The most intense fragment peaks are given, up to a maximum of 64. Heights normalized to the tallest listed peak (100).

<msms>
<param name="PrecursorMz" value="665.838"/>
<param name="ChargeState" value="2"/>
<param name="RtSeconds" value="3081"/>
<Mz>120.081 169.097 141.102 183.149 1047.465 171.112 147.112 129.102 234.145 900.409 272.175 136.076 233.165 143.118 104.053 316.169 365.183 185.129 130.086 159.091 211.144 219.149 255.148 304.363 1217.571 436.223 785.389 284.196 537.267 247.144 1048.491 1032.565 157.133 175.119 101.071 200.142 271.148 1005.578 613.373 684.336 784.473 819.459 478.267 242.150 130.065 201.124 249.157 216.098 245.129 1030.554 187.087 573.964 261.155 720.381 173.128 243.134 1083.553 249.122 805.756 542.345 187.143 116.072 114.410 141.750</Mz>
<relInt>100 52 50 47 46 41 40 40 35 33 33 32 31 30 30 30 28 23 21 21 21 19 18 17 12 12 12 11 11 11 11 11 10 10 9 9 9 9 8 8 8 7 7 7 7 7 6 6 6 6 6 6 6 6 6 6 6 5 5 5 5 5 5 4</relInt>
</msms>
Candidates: none found

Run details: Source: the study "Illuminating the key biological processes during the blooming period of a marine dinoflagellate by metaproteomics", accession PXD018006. Origin (species): Prorocentrum donghaiense. Sample conditions: material: cells (field phytoplankton); setting: coastal sea, dinoflagellate bloom area; extract: tryptic peptides, high-pH reversed-phase fraction. The proteins underwent trypsin digestion. Instrument and fragmentation method: Q Exactive HF, HCD.